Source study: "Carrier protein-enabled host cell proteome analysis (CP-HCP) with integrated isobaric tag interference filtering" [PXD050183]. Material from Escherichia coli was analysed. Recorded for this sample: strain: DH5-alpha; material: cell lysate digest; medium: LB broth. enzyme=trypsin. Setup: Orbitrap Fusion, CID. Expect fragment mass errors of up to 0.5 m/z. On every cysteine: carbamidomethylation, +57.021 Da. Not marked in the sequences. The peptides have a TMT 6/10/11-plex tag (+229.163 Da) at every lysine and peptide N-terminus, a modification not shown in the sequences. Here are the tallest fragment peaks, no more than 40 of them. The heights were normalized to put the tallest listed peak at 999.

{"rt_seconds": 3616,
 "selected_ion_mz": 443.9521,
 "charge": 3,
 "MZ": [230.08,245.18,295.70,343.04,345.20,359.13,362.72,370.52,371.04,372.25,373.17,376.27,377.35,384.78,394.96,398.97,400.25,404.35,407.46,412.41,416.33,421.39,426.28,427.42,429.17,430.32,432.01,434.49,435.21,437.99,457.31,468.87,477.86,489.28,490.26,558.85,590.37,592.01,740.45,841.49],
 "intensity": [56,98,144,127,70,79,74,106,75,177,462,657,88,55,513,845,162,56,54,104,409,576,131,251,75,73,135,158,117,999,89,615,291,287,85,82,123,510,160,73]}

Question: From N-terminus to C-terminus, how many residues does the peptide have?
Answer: 7 residues in total.

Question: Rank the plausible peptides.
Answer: NLPWTLK
Match confidence: fairly confident, 95%

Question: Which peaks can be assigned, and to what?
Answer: 376.27 = y1, 468.87 = b6-H2O^2+, 421.39 = b5^2+, 477.86 = b6^2+, 489.28 = y2, 740.45 = b4, 295.70 = y3^2+, 590.37 = y3, 370.52 = b4^2+, 412.41 = b5-H2O^2+, 245.18 = y2^2+, 457.31 = b2, 377.35 = y1 isotope, 490.26 = y2 isotope, 359.13 = y1-NH3, 841.49 = b5